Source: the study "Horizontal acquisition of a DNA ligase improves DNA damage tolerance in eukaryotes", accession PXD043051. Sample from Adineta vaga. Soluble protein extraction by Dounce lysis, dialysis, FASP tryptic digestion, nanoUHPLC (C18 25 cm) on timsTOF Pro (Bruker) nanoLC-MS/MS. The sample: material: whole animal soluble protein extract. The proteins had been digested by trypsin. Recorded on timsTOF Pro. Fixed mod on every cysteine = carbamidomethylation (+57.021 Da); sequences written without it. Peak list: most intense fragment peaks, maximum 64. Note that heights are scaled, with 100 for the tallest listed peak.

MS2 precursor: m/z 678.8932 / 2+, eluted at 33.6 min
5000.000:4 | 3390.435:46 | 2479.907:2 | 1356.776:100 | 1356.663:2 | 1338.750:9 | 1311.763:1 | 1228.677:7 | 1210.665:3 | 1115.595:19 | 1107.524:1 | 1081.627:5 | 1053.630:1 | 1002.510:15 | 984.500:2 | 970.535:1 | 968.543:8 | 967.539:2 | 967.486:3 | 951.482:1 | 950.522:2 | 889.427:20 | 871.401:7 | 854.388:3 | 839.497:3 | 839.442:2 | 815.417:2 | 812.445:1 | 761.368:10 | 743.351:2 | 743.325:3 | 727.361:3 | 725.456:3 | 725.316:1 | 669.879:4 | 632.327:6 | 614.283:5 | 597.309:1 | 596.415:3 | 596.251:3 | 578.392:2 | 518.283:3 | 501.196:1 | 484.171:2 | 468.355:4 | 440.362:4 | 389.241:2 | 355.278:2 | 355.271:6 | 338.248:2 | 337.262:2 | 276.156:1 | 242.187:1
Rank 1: KLLIQENELEK [confident, 99%]
Chemical formula: C60H105N15O20 | Monoisotopic mass: 1355.7660 Da | Share of listed intensity explained: 67% | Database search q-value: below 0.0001 | Neutral mass: 1355.772 Da | Residues whose order the peaks leave open: none
Explained peaks: 242.19 [b2], 276.16 [y2], 337.26 [b3-H2O], 338.25 [b3-NH3], 355.27 [b3], 389.24 [y3], 440.36 [a4], 468.36 [b4], 501.20 [internal QENE], 518.28 [y4], 596.42 [b5], 632.33 [y5], 725.46 [b6], 761.37 [y6], 839.50 [b7], 889.43 [y7], 968.54 [b8], 984.50 [y8-H2O], 1002.51 [y8], 1053.63 [a9], 1081.63 [b9], 1115.60 [y9], 1210.67 [b10], 1228.68 [y10], 1356.78 [precursor]